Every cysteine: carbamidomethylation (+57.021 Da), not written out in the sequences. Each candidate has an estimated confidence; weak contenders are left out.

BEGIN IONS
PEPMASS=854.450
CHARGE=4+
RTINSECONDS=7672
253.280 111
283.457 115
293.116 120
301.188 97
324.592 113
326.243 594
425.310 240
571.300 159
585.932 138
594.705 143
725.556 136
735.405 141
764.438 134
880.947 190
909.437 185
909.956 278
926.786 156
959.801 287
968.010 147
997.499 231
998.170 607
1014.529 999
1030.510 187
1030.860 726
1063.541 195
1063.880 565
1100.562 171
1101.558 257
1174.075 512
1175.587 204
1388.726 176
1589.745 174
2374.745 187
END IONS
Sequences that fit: {"ILVVITDGEKFGDPLGYEDVIPEADREGVIR": "fairly confident, 90%"}
Mods: none; Monoisotopic mass: 3413.7719 Da; Backbone bonds with an ion: 10 of 30; Precursor neutral mass: 3413.771 Da
Peak annotations:
326.243  b3
425.310  b4
571.300  y10++
880.947  y15++
909.437  y16++
959.801  y26+++
997.499  y27+++
1014.529  y18++
1030.510  y28+++
1063.541  y29+++
1063.880  y29+++ isotope
1100.562  y20++
1174.075  y21++

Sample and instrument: Organism of origin: Homo sapiens. Experimental condition: material: extracellular vesicles from monocyte-derived macrophages. The proteins had been digested by trypsin. Precursor fragmentation: HCD.